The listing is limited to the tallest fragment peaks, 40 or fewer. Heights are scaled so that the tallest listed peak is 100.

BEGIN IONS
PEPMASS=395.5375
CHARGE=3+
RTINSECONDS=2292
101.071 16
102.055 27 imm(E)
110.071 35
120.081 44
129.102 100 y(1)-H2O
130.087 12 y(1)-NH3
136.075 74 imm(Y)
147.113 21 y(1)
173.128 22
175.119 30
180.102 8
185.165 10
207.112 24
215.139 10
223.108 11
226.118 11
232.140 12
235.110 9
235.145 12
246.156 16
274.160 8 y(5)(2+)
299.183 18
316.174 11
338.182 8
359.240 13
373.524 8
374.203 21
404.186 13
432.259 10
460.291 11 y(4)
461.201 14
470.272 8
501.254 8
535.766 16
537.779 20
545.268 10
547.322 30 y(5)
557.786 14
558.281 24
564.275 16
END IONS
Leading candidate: MYETLSANKK (confidence 30%); else M(ox)FETLSANKK (confidence 30%)
The evidence is split between these peptides.
Measured neutral mass: 1183.591 Da

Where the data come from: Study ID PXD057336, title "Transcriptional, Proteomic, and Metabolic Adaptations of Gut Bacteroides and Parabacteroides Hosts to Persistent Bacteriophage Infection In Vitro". The digest was prepared with trypsin. Acquisition: HCD on Orbitrap Exploris 480.